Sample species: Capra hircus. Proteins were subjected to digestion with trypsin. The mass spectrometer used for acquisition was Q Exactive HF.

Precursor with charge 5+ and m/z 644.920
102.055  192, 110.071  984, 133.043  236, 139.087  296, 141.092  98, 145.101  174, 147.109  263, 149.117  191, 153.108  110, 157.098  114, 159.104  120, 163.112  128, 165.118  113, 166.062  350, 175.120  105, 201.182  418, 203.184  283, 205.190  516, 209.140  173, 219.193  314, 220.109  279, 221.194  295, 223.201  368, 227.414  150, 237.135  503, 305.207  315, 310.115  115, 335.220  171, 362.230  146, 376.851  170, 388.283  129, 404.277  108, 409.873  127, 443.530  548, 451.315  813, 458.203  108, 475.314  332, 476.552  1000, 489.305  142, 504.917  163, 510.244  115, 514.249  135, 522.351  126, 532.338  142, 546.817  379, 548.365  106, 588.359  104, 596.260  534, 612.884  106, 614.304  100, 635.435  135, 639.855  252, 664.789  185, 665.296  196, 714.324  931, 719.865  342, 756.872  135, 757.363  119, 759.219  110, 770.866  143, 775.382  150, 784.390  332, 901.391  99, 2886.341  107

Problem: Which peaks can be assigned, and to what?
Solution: y1+ +K[iTRAQ8plex] 451.315, y2+ +A 522.351, y3+ +L 635.435, y6++ +RAD 489.305, y7++ +D 546.817, y9++ +AD 639.855, y10++ +C[Carbamidomethyl] 719.865, y11++ +E 784.390, b2+ +VH 237.135, b3++ +K[iTRAQ8plex] 335.220, b9++ 714.324, b9+++ 476.552, b10++ +L 770.866, b10+++ 514.249, y11-H2O++ 775.382, a2+ 209.140, int(HGD) 310.115, Imm-E 102.055, Imm-H 110.071, Imm-C(cam) 133.043

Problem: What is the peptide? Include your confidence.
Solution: VHK[iTRAQ8plex]EC[Carbamidomethyl]C[Carbamidomethyl]HGDLLEC[Carbamidomethyl]ADDRADLAK[iTRAQ8plex]
ID confidence: 0.99

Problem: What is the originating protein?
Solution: Albumin (ALB, P02769, Bos taurus), residues 264 to 285; the same sequence is also encoded elsewhere (other genes: 2).

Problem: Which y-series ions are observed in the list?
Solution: y1, y2, y3, y6, y7, y9, y10 and y11.

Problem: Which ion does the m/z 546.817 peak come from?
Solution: The ion y7++ accounts for m/z 546.817: the last 7 residues (DRADLAK), charge 2+.

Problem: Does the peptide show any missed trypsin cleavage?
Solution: It contains 2, located after K3 and R17.